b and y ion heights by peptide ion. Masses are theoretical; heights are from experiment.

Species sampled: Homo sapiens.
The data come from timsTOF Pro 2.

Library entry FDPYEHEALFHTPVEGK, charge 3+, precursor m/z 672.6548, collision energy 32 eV
263.103	21	b2
333.177	18	y3
384.206	24	y7 2+
432.245	22	y4
457.740	25	y8 2+
495.204	45	b8 2+
523.219	29	b4
529.298	47	y5
549.801	25	y10 2+
614.322	24	y11 2+
630.346	71	y6
652.261	24	b5
682.852	21	y12 2+
693.809	21	b11 2+
744.333	19	b12 2+
747.373	38	y13 2+
767.405	28	y7
789.320	10	b6
828.904	24	y14 2+
877.431	100	y15 2+
906.915	24	b15 2+
914.473	13	y8
918.363	15	b7
934.944	63	y16 2+
935.426	7	b16 2+
989.400	22	b8
1098.594	12	y10
1102.484	21	b9
1227.637	12	y11

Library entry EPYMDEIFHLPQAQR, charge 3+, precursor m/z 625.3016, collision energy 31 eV
425.238	100	y7 2+
599.326	54	y5
619.836	56	y10 2+
677.349	79	y11 2+
742.869	80	y12 2+
824.401	81	y13 2+
849.469	95	y7
1353.691	38	y11

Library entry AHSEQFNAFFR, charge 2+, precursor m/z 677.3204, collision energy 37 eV
469.256	47	y3
553.237	79	b5
801.404	46	y6
929.463	78	y7
1032.453	50	b9
1058.505	100	y8
1145.537	57	y9

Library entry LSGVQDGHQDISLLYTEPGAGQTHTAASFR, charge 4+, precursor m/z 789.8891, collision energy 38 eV
395.204	83	y7 2+
409.219	60	y3
480.257	37	y4
485.272	30	b5
519.236	61	b10 2+
551.294	32	y5
573.786	52	y11 2+
602.297	100	y12 2+
619.294	50	b12 2+
650.823	63	y13 2+
652.341	32	y6
675.836	31	b13 2+
715.345	48	y14 2+
732.378	52	b14 2+
765.868	48	y15 2+
789.400	21	y7
794.379	30	b8
813.910	48	b15 2+
847.400	43	y16 2+
890.448	39	y8
922.438	25	b9
960.484	62	y18 2+
1004.000	32	y19 2+
1037.465	46	b10
1075.528	21	y10
1150.549	24	b11
1300.639	14	y13
1350.665	24	b13
1463.749	48	b14

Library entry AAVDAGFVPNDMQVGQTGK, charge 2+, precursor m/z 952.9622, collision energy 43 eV
204.134	10	y2
242.150	12	b3
305.182	7	y3
357.177	4	b4
428.214	2	b5
433.241	6	y4
485.235	23	b6
490.262	22	y5
589.330	11	y6
632.304	67	b7
717.389	11	y7
731.372	100	b8
828.425	11	b9
848.429	5	y8
942.468	5	b10
963.456	12	y9
1057.495	4	b11
1077.499	6	y10
1174.552	71	y11
1188.535	4	b12
1273.620	18	y12
1316.594	4	b13
1415.662	3	b14
1420.689	4	y13
1477.710	1	y14
1548.748	1	y15
1600.742	5	b16
1663.774	5	y16

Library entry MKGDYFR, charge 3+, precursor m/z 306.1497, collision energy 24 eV
260.143	30	b2
322.187	28	y2
393.201	62	y6 2+
432.191	48	b4
485.251	100	y3
600.278	34	y4
657.299	73	y5

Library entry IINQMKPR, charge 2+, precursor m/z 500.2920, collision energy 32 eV
531.307	33	y4
600.317	32	b5
659.366	25	y5
773.409	100	y6
886.493	25	y7

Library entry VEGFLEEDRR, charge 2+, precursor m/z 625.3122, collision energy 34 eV
229.118	48	b2
286.140	72	b3
331.220	79	y2
433.208	100	b4
446.247	83	y3
575.290	56	y4
817.416	67	y6
919.404	24	b8
964.485	51	y7
1021.506	43	y8